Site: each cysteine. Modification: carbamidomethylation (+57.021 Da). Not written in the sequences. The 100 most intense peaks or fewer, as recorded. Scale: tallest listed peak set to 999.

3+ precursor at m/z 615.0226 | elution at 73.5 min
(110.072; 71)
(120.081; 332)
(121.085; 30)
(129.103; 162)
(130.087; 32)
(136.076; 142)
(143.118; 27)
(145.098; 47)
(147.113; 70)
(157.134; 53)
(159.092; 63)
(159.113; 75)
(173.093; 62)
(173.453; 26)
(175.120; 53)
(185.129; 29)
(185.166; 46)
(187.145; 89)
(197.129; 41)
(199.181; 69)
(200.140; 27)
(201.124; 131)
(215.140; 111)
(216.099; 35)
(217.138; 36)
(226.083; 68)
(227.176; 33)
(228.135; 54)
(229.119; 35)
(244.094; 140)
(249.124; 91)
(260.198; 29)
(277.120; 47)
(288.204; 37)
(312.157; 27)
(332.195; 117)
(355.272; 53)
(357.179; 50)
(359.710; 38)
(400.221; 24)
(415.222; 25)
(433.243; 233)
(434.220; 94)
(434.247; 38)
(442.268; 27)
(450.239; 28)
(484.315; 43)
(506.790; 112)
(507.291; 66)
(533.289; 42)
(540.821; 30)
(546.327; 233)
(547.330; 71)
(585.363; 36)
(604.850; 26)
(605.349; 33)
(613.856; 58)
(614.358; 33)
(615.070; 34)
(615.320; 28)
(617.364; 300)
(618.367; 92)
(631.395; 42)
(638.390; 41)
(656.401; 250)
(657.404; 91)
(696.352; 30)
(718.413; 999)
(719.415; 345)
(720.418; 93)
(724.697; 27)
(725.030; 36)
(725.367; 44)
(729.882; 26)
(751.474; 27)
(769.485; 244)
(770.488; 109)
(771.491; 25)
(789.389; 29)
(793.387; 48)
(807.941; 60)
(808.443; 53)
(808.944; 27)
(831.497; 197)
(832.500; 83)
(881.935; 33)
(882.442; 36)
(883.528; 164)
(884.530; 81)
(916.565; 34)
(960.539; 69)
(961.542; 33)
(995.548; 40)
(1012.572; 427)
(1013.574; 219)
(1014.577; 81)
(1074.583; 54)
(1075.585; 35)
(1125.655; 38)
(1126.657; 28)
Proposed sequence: KIIETAINELTAITGQK
Assignment confidence: tentative, 50%
Alternatives: KLIETAINEITAITGQK [tentative, 50%]
Fragment ions for the first candidate: 718.413 y7, 1012.572 b9, 719.415 y7 M+1, 617.364 y6, 656.401 b6, 769.485 b7, 546.327 y5, 433.243 y4, 1013.574 b9 M+1, 831.497 y8, 883.528 b8, 129.103 y1-H2O, 244.094 internal-NE, 332.195 y3, 506.790 b9^2, 215.140 internal-LT, 770.488 b7 M+1, 720.418 y7 M+2, 618.367 y6 M+1, 657.404 b6 M+1, 187.145 internal-LT-CO, 832.500 y8 M+1, 1014.577 b9 M+2, 884.530 b8 M+1, 547.330 y5 M+1, 147.113 y1, 199.181 internal-II-CO, 960.539 y9, 226.083 internal-NE-H2O, 507.291 b9^2 M+1, 173.093 internal-TA, 1074.583 y10, 228.135 internal-IN, 157.134 internal-AI-CO, 355.272 b3, 357.179 internal-INE, 145.098 internal-TA-CO, 484.315 b4, 638.390 b6-H2O, 197.129 internal-LT-H2O, 995.548 b9-NH3, 1125.655 b10, 359.710 y7^2, 434.247 y4 M+1, 585.363 b5, 216.099 internal-NE-CO, 1075.585 y10 M+1, 961.542 y9 M+1, 227.176 internal-II, 605.349 b11-H2O^2 M+1, 130.087 y1-NH3, 185.129 internal-AI, 1126.657 b10 M+1, 200.140 internal-IN-CO, 442.268 b8^2, 751.474 b7-H2O, 604.850 b11-H2O^2, 771.491 b7 M+2, 415.222 internal-IETA, 400.221 internal-TAIN

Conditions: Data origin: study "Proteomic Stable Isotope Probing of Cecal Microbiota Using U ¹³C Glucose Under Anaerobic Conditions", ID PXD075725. Sample details: organism: mouse cecal microbiota; treatment: 100% U-13C glucose labelling; medium: deoxygenated M9 medium with 0.3 g/L sodium thioglycolate; setting: anaerobic incubation. Digested with trypsin. These are HCD spectra acquired on Orbitrap Fusion Lumos.